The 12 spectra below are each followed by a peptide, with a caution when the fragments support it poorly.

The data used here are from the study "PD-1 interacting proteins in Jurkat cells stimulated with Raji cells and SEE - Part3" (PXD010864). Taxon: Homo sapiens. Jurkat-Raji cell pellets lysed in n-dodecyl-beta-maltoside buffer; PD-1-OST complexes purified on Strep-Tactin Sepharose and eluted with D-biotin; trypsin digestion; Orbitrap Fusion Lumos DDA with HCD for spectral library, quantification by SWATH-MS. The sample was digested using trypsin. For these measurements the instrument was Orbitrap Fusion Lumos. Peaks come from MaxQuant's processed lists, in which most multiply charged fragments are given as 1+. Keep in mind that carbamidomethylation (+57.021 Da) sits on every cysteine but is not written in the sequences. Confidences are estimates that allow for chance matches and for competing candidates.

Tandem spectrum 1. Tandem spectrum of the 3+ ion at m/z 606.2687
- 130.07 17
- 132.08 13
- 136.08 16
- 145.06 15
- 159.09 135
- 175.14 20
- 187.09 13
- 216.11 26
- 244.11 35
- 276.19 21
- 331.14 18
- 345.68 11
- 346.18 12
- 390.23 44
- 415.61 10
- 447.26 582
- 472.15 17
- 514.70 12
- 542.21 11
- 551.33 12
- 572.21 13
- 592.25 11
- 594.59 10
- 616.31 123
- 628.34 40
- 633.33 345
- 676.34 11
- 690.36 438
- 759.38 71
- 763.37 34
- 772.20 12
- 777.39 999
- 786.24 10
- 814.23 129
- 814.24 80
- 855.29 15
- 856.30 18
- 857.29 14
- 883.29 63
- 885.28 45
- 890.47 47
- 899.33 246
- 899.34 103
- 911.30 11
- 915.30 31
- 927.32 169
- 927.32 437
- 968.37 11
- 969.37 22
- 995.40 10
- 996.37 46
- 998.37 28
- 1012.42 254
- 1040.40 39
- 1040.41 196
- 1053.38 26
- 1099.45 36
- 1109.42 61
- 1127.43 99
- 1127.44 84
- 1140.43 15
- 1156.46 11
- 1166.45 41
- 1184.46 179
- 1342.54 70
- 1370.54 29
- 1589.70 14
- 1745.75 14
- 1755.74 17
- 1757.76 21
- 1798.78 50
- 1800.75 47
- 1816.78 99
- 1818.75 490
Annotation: y6+ at 777.39, y7+ +L at 890.47, b7+ at 927.32, b8+ +L at 1040.40, y6-H2O+ at 759.38, a7+ at 899.33, a8+ at 1012.42, precursor+ at 1816.78, immonium Y at 136.08
Sequence: DEDMLCYLM(+15.99)NLEVR (confidence 60%)

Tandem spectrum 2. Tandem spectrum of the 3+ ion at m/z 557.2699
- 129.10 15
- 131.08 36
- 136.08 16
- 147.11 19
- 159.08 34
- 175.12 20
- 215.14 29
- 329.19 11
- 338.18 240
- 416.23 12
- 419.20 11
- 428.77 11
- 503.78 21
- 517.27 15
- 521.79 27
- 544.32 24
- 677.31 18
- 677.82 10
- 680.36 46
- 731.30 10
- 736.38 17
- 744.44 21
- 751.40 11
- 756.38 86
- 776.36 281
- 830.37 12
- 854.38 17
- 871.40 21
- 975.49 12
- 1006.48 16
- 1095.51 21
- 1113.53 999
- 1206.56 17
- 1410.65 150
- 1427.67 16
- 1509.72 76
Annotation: y1+ +R at 175.12, y3+ +PG at 329.19, y4+ +S at 416.23, y5+ +T at 517.27, y13+ at 1427.67, y13-NH3+ at 1410.65, b9-H2O+ at 975.49, a2+ at 215.14
Sequence: EILSHLQGDCTSPGR (confidence 90%)
Formula: C68H112N22O25S | Bond coverage: 5 of 14 | Protein: Sialidase-3 (NEU3, Q9UQ49)

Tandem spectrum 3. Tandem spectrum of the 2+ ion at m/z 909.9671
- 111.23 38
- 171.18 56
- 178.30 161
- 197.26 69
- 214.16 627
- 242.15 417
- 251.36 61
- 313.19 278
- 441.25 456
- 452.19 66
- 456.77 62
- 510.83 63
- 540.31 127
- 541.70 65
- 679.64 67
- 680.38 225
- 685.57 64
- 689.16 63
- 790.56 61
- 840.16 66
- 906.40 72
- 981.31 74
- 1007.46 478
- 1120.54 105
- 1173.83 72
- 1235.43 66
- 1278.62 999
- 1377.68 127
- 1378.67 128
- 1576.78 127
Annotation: y11+ at 1378.67, b2+ +QI at 242.15, b3+ +A at 313.19, b4+ +Q at 441.25, a2+ at 214.16
Sequence: QIAQLKQELQEM(+15.99)SEK (confidence 60%)

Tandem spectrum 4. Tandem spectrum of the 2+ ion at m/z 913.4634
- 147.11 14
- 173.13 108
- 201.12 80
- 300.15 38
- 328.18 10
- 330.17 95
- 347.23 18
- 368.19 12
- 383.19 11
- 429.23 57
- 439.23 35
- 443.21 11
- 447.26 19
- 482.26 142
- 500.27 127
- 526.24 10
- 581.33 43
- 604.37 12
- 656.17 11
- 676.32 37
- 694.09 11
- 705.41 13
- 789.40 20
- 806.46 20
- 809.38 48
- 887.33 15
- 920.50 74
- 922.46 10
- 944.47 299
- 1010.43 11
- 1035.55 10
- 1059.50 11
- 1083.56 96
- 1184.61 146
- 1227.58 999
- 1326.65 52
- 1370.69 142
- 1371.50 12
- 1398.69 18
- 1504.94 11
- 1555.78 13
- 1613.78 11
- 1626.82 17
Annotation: y1+ +K at 147.11, y9+ at 944.47, y10+ +D at 1059.50, y12+ +PA at 1227.58, y13+ +V at 1326.65, b2+ +TV at 201.12, b3+ +E at 330.17, b4+ +V at 429.23, b5+ +A at 500.27, b5-H2O+ at 482.26, b6-H2O+ at 581.33, a2+ at 173.13, internal EVA at 300.15, internal VEV at 328.18, internal VPAD at 383.19
Sequence: TVEVAVPADPANLDSEAK (confidence 90%)
Formula: C78H128N20O30 | Bond coverage: 8 of 17 | Protein: Acetyl-CoA carboxylase 2 (ACACB, O00763)

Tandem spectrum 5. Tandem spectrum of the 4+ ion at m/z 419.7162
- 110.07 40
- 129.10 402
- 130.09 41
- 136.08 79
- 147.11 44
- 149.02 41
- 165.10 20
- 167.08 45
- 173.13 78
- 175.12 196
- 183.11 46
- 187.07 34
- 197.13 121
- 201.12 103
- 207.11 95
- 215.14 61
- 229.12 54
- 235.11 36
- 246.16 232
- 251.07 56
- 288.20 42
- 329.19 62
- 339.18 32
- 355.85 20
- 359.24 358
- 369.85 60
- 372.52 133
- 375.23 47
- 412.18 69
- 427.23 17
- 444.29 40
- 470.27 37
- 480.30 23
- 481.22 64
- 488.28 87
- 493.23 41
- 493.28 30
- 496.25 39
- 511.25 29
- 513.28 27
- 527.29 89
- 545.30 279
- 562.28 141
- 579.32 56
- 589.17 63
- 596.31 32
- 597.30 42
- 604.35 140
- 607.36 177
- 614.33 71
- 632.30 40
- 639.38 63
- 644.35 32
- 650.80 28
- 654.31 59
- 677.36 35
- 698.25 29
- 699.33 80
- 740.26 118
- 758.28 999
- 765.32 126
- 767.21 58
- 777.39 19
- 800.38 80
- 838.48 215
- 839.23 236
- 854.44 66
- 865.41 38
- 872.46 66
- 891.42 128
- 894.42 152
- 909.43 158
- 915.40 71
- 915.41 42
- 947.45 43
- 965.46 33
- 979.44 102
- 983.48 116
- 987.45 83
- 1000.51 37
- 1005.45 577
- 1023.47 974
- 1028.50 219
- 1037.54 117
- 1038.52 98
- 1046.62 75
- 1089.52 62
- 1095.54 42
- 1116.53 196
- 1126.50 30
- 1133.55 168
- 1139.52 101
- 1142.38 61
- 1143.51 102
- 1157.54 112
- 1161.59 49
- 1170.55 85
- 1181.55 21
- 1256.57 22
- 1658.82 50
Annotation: y1+ +R at 175.12, y2+ +A at 246.16, y3+ +L at 359.24, y4+ +E at 488.28, y5+ +G at 545.30, b4+ at 513.28, b5+ +T at 614.33, b8+ +KEE at 1000.51, y4-H2O+ at 470.27, y5-H2O+ at 527.29, b4-NH3+ at 496.25, b5-H2O+ at 596.31, b5-NH3+ at 597.30, b7-NH3+ at 854.44, b7-H2O++ at 427.23, b8-NH3+ at 983.48, b10-H2O+ at 1170.55, b11-NH3++ at 650.80
Sequence: QLRDTKEEMGELAR (confidence 99%)
Formula: C68H118N22O25S | Bond coverage: 8 of 13 | Protein: Unconventional myosin-XVIIIa (MYO18A, Q92614)

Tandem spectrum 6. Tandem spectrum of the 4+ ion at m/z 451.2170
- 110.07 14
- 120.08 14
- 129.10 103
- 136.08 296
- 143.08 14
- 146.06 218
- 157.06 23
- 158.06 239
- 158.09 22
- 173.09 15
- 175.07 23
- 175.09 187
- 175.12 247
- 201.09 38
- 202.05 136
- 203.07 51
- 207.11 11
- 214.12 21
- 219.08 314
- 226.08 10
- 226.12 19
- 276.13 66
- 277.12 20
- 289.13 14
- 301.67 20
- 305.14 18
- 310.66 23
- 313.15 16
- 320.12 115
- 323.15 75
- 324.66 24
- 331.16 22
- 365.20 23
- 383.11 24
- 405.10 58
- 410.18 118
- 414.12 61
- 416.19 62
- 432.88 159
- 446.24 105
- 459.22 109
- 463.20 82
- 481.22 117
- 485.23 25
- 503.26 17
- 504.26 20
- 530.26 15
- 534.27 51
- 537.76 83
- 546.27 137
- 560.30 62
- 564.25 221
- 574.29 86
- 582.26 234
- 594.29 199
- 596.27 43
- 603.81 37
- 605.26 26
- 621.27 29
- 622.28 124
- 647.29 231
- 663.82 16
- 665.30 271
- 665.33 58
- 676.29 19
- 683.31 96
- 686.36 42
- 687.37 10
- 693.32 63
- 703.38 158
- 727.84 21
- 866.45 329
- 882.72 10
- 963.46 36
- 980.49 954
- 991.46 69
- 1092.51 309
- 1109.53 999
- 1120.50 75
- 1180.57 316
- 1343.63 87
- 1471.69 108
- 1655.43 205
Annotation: y1+ +R at 175.12, y4+ +PSS at 446.24, y5++ +R at 301.67, y6+ +T at 703.38, y7+ +Y at 866.45, y8+ +N at 980.49, y9+ +E at 1109.53, y10+ +A at 1180.57, y11+ +Y at 1343.63, y12+ +Q at 1471.69, b2+ +SD at 203.07, b3+ +K at 331.16, b4+ +Q at 459.22, b5+ +Y at 622.28, b6+ +A at 693.32, b12+++ at 485.23, y1-NH3+ at 158.09, y6-NH3+ at 686.36, y8-NH3+ at 963.46, y9-NH3+ at 1092.51, y9-H2O++ at 546.27, y12-NH3++ at 727.84, b3-H2O+ at 313.15, b5-NH3+ at 605.26, b6-NH3+ at 676.29, a2+ at 175.07, a5+ at 594.29, a6+ at 665.33, internal AE-CO at 173.09, internal AE at 201.09, immonium Y at 136.08
Sequence: SDKQYAENYTRPSSR (confidence 99%)
Formula: C75H116N24O28 | Bond coverage: 12 of 14 | Protein: Leucine-rich repeat flightless-interacting protein 2 (LRRFIP2, Q9Y608)

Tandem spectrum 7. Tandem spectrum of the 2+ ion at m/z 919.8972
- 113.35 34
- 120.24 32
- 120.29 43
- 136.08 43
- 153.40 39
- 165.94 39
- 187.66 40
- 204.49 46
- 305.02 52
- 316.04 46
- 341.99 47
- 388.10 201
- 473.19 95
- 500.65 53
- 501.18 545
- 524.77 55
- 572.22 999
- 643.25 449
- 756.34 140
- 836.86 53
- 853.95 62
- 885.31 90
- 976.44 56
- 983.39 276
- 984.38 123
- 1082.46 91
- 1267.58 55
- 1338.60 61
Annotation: y10+ at 1267.58, b5+ at 572.22
Sequence: M(+15.99)HTGEKPFECLECGK (confidence 60%)

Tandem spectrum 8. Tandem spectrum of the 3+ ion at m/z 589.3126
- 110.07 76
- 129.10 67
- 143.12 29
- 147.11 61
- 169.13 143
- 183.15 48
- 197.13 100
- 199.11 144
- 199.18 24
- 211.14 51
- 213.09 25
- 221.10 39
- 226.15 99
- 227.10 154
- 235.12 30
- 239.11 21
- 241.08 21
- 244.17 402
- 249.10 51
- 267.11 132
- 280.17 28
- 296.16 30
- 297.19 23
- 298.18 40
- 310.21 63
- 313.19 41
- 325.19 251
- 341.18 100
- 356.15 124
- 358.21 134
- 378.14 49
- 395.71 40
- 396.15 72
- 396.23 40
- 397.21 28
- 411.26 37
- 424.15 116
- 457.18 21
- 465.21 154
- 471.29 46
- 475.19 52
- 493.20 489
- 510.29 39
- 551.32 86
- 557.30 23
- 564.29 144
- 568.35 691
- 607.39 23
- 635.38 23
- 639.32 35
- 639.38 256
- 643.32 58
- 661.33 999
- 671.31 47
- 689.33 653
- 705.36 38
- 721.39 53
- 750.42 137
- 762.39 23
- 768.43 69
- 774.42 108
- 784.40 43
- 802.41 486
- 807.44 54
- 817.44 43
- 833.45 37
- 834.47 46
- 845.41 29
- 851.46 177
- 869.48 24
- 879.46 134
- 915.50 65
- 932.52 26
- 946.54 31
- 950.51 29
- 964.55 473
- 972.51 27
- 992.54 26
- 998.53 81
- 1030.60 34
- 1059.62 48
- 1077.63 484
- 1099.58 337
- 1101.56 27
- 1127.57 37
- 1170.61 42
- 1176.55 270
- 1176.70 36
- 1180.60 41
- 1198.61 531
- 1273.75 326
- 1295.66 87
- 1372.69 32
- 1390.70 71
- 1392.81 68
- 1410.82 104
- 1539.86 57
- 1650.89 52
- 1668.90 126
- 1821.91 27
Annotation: y1+ +K at 147.11, y2+ +P at 244.17, y4+ +GG at 358.21, y6+ +IP at 568.35, y7+ +A at 639.38, y15++ at 774.42, y1-H2O+ at 129.10, y2-H2O+ at 226.15, y4-NH3+ at 341.18, y6-NH3+ at 551.32, internal IPGG at 325.19
Sequence: AFFTSKALNM(+15.99)AIPGGPK (confidence 75%) or AFFTSKALNM(+15.99)APIGGPK (confidence 15%)

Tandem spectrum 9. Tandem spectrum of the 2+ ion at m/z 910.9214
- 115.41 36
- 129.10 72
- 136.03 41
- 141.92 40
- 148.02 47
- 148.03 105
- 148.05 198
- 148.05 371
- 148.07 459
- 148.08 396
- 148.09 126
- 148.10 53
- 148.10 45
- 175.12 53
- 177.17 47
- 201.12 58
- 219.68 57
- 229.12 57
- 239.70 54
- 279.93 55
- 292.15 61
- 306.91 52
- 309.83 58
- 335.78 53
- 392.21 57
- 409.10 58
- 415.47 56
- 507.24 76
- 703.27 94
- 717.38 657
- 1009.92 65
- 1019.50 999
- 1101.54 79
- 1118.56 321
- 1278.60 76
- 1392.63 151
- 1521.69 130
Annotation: y4+ at 392.21, y5+ +D at 507.24, y7+ +PI at 717.38, y10+ +SNT at 1019.50, y11+ +V at 1118.56, y12+ +C at 1278.60, y13+ +N at 1392.63, y14+ +E at 1521.69, b2+ +DL at 229.12, b6+ at 703.27, y1-H2O+ at 129.10, y11-NH3+ at 1101.54, a2+ at 201.12
Sequence: DLAENCVSNTPIDSTGK (confidence 99%)
Formula: C73H121N21O31S | Bond coverage: 9 of 16 | Protein: Signal-induced proliferation-associated 1-like protein 3 (SIPA1L3, O60292)

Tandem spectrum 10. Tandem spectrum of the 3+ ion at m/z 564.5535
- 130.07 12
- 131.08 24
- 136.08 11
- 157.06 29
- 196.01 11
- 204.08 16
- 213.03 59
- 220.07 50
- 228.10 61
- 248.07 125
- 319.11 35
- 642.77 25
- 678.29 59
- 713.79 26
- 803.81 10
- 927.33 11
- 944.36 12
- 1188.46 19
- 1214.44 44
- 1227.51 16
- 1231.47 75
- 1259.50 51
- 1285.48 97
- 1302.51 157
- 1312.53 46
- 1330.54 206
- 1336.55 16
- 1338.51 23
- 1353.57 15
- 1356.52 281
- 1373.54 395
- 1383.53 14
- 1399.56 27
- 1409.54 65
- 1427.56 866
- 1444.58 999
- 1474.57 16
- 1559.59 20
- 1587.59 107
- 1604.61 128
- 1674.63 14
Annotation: y11++ at 642.77, y12+ +C at 1444.58, b2+ +CS at 248.07, b10+ at 1214.44, y12-NH3+ at 1427.56, y12-H2O++ at 713.79, a2+ at 220.07, immonium Y at 136.08
Sequence: CSCEQGYEVTSDEK (confidence 45%)

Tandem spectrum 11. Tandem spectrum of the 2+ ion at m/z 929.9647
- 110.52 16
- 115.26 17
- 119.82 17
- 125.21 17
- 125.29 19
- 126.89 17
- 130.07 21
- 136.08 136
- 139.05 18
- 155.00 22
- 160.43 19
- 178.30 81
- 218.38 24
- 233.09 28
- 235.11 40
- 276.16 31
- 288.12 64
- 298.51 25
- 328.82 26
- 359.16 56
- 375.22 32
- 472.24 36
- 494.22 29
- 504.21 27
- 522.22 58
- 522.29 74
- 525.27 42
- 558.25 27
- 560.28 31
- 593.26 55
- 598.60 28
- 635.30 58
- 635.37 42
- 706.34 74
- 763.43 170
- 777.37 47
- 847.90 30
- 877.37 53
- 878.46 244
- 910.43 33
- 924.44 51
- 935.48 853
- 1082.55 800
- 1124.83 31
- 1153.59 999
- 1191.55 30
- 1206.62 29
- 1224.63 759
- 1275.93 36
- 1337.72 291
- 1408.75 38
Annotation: y5+ at 635.30, y6+ +A at 706.34, b7+ at 878.46, b9+ +KM(+15.99) at 1153.59, b10+ +A at 1224.63, b10-H2O+ at 1206.62, b14-H2O++ at 847.90, immonium Y at 136.08
Sequence: LQEKHQNKM(+15.99)AHTYSK (confidence 60%)

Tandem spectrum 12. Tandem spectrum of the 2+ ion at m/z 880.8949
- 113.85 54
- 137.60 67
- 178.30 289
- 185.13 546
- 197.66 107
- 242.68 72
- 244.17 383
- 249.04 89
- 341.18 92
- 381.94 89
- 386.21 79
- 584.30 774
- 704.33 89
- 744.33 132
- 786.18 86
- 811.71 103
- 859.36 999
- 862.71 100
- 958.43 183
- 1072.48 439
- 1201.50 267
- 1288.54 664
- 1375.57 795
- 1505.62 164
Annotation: y2+ +PK at 244.17, y5+ +PEN at 584.30, y6+ +C at 744.33, y7+ +D at 859.36, y8+ +V at 958.43, y9+ +N at 1072.48, y10+ +E at 1201.50, y11+ +S at 1288.54, y12+ +S at 1375.57, b2+ +IA at 185.13, y3-NH3+ at 341.18
Sequence: IAAESSENVDCPENPK picked at isotope +1 (confidence 90%)
Formula: C71H114N20O30S | Bond coverage: 10 of 15